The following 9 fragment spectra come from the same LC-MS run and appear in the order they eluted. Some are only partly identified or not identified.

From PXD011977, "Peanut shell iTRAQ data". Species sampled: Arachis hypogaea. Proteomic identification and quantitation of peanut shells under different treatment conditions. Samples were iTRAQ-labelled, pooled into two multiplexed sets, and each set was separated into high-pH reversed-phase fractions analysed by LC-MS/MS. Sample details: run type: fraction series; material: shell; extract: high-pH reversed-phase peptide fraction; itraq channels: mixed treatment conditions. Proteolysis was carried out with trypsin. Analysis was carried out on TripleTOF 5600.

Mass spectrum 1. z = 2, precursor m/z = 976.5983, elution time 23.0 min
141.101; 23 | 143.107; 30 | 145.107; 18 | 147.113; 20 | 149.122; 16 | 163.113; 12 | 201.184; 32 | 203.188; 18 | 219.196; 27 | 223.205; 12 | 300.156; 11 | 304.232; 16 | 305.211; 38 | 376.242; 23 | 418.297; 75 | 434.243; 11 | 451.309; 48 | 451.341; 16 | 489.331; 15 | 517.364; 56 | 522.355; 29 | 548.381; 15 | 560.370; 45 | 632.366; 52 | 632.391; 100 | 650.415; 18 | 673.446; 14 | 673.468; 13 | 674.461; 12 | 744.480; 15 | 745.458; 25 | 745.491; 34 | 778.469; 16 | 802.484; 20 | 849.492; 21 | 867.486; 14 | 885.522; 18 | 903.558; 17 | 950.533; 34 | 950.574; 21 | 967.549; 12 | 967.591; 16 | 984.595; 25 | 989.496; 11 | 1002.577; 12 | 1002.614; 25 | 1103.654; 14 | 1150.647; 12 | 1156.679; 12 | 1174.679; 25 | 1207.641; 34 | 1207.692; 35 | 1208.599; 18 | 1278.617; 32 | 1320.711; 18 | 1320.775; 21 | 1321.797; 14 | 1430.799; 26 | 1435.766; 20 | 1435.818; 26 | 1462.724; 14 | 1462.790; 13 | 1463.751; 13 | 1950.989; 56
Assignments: 522.355 [y2 +AK(itraq8)]; 650.415 [y3 +Q]; 778.469 [y4 +Q]; 950.574 [y6 +TA]; 1207.692 [y9 +GTV]; 1320.775 [y10 +I]; 1435.818 [y11 +D]; 418.297 [b1 +(itraq8)-L]; 517.364 [b2 +V]; 632.391 [b3 +D]; 802.484 [b5 +IG]; 903.558 [b6 +T]; 1002.614 [b7 +V]; 1103.654 [b8 +T]; 1174.679 [b9 +A]; 1430.799 [b11 +QQ]; 885.522 [b6-H2O]; 984.595 [b7-H2O]; 1156.679 [b9-H2O]; 967.591 [precursor-H2O^2]; 305.211 [cleaved tag]
Possible identities:
1) (itraq8)-LVDIGTVTAQQAK(itraq8) | secure
Modified residues: an iTRAQ 8-plex tag on the N-terminus and an iTRAQ 8-plex tag on K13
Share of listed intensity explained: 41%
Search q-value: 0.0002
Species: Arachis hypogaea
Residues whose order the peaks leave open: A12-K13

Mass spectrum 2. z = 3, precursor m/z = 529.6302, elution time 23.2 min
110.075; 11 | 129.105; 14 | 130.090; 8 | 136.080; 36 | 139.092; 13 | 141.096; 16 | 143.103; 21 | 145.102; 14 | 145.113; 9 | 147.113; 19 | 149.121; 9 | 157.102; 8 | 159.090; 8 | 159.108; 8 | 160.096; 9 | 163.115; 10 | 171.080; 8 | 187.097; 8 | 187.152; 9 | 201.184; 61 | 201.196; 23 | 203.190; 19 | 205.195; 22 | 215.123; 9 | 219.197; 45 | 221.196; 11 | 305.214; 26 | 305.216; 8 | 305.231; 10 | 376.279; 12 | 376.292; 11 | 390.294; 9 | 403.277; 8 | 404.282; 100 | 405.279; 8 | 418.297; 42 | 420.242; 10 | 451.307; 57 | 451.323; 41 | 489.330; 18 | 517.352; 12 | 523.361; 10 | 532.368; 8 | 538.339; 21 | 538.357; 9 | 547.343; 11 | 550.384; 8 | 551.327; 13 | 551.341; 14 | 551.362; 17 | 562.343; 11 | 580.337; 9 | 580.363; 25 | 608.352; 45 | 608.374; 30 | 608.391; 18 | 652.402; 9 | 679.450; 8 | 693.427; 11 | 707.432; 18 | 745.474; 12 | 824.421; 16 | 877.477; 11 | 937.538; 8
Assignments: nothing assigned
Possible identities: not identified

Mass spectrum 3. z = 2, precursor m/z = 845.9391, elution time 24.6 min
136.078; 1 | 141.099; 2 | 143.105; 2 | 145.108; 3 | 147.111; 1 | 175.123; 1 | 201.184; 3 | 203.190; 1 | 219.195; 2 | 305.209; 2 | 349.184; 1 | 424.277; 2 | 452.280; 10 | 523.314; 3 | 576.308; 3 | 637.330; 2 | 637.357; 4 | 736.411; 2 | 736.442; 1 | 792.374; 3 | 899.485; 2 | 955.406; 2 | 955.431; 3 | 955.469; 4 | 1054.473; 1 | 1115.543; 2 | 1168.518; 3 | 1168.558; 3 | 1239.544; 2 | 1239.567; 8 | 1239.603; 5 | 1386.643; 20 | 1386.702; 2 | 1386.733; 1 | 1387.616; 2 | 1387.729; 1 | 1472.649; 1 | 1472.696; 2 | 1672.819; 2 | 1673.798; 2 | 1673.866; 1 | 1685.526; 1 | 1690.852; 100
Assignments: 349.184 [y3 +SSR]; 576.308 [y5 +VQ]; 792.374 [y7 +SE]; 955.431 [y8 +Y]; 1168.558 [y10 +NV]; 1239.603 [y11 +A]; 452.280 [b1 +(itraq8)-F]; 523.314 [b2 +A]; 637.357 [b3 +N]; 736.442 [b4 +V]; 899.485 [b5 +Y]; 136.078 [Y immonium]; 305.209 [cleaved tag]
Possible identities:
1) (itraq8)-FANVYSEVQSSR | secure
Modified residues: an iTRAQ 8-plex tag on the N-terminus
Share of listed intensity explained: 19%
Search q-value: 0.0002
Species: Arachis hypogaea
Residues whose order the peaks leave open: S6-E7, V8-Q9, S10-R12

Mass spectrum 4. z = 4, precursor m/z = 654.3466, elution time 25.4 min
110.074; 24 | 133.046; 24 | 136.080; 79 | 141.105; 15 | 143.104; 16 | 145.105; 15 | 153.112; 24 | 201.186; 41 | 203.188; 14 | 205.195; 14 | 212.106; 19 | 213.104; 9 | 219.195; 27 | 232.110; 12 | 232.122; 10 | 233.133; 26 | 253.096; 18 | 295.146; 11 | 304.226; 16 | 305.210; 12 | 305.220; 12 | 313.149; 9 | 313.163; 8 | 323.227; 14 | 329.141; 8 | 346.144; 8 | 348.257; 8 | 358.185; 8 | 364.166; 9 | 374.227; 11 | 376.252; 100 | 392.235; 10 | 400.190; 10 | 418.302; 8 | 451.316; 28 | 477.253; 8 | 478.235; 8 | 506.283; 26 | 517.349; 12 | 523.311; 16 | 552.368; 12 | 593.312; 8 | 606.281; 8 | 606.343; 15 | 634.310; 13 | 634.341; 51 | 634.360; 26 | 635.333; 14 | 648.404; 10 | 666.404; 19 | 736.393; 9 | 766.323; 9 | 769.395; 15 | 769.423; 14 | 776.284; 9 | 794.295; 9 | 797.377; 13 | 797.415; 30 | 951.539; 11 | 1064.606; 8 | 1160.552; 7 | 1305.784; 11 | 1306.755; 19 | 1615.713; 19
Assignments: 451.316 [y1 +K(itraq8)]; 552.368 [y2 +T]; 666.404 [y3 +N]; 951.539 [y6 +EGV]; 1064.606 [y7 +I]; 1305.784 [y9 +IQ]; 392.235 [b1 +(itraq8)-S]; 506.283 [b2 +N]; 634.341 [b3 +Q]; 797.415 [b4 +Y]; 648.404 [y3-H2O]; 606.343 [a3]; 313.149 [internal-PNT]; 305.210 [cleaved tag]
Possible identities:
1) (itraq8)-SNQYPNTSLIQIEGVNTK(itraq8) | secure
Modified residues: an iTRAQ 8-plex tag on the N-terminus and an iTRAQ 8-plex tag on K18
Share of listed intensity explained: 23%
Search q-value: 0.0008
Residues whose order the peaks leave open: P5-L9, I10-Q11, E13-V15

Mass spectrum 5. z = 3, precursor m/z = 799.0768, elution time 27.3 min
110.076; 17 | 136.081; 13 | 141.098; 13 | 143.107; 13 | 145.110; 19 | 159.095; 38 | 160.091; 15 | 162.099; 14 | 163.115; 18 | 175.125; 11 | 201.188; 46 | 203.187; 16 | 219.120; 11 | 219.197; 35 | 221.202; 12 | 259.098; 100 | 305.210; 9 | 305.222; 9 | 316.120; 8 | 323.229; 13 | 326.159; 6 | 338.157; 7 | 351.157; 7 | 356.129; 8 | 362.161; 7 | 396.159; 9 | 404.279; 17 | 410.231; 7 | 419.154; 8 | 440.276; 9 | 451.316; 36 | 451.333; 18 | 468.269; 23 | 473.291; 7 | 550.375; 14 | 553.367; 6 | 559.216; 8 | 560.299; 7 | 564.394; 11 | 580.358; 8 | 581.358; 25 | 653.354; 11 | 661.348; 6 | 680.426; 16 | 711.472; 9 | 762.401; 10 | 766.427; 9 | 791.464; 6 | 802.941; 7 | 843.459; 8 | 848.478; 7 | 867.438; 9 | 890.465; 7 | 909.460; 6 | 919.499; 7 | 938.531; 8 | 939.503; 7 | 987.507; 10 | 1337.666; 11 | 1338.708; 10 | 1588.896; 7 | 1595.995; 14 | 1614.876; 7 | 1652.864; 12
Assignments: 451.316 [y1 +K(itraq8)]; 564.394 [y2 +I]; 711.472 [y3 +F]; 468.269 [b1 +(itraq8)-Y]; 581.358 [b2 +L]; 680.426 [b3 +V]; 938.531 [b5 +EE]; 791.464 [b4-H2O]; 440.276 [a1]; 553.367 [a2]; 305.210 [cleaved tag]
Possible identities:
1) (itraq8)-YLVEEQEDDGDSFIK(itraq8) | probable
Modified residues: an iTRAQ 8-plex tag on the N-terminus and an iTRAQ 8-plex tag on K15
Share of listed intensity explained: 18%
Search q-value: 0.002
Species: Arachis hypogaea
Residues whose order the peaks leave open: Q6-S12

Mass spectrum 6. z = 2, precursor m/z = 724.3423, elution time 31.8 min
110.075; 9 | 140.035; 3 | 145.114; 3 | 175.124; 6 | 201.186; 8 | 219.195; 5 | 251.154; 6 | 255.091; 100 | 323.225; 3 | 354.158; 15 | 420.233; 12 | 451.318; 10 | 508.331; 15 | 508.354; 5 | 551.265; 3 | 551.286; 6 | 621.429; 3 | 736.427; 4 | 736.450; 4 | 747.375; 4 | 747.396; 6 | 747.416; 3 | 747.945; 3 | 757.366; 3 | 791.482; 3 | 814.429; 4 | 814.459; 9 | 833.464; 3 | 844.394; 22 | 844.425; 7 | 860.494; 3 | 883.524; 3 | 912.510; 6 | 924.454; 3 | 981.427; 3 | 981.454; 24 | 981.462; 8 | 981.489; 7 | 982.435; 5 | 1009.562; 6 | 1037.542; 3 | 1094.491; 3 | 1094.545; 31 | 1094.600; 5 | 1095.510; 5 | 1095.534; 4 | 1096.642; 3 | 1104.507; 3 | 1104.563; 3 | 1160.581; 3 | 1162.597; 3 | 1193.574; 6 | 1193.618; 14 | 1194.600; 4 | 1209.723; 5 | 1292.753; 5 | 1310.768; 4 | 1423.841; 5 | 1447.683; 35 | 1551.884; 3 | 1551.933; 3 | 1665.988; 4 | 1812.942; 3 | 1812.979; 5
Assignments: nothing assigned
Possible identities: unassigned

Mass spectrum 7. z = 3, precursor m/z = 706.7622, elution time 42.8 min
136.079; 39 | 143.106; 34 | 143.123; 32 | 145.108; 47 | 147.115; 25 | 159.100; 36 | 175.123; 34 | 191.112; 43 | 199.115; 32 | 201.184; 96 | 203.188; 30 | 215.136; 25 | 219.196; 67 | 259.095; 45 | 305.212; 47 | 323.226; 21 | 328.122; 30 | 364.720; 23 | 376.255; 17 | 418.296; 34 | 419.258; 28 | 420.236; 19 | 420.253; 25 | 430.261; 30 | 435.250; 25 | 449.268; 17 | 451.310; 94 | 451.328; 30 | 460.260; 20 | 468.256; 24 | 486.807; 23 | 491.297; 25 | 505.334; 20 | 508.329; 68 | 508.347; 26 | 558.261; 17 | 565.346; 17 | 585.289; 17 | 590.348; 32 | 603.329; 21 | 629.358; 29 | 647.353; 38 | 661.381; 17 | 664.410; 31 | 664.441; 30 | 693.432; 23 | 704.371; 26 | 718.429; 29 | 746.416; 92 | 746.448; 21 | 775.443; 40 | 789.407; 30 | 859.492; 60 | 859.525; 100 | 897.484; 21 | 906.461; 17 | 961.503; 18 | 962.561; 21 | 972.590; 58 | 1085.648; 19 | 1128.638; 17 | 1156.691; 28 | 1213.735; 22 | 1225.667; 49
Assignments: 451.310 [y1 +K(itraq8)]; 508.347 [y2 +G]; 664.441 [y4 +GV]; 449.268 [b2 +(itraq8)-SG]; 746.448 [b5 +PTV]; 859.525 [b6 +I]; 972.590 [b7 +L]; 1213.735 [b10 +LAG]; 565.346 [y9-NH3^2]; 629.358 [b4-H2O]; 305.212 [cleaved tag]
Possible identities:
1) (itraq8)-SGPTVILLAGLQGVGK(itraq8) | favoured

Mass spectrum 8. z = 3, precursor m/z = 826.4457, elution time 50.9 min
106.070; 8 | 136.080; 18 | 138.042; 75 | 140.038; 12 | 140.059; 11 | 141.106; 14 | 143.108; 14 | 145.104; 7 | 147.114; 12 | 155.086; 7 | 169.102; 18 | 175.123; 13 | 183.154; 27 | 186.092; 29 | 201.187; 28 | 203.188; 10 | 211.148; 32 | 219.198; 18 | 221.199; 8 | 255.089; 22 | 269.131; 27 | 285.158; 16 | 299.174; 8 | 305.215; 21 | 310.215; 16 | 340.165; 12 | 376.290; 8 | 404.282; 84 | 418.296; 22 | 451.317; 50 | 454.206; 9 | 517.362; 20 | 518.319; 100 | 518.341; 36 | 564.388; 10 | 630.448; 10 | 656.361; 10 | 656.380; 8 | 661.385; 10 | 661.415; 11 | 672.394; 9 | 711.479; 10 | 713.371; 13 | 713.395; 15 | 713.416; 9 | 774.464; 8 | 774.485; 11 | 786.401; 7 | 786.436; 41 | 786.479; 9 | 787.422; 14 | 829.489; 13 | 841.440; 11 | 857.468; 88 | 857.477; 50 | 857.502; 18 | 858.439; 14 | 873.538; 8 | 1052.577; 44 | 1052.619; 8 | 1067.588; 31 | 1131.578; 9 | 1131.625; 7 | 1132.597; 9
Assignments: nothing assigned
Possible identities: unidentified

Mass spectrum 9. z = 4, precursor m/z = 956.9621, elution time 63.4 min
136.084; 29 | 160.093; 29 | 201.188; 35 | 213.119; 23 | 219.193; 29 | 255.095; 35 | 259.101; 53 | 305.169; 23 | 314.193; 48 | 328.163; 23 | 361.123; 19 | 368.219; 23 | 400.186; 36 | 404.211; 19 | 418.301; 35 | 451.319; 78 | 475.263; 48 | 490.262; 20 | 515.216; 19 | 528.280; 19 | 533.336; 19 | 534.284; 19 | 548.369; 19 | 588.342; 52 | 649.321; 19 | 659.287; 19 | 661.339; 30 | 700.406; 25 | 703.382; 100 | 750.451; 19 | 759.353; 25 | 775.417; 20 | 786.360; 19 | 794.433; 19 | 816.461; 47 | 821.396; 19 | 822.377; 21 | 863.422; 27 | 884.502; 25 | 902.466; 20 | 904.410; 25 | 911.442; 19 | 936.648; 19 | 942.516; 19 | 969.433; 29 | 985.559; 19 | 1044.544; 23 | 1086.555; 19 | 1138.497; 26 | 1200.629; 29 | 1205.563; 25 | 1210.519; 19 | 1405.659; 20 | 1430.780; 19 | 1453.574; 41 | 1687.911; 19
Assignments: nothing assigned
Possible identities: not identified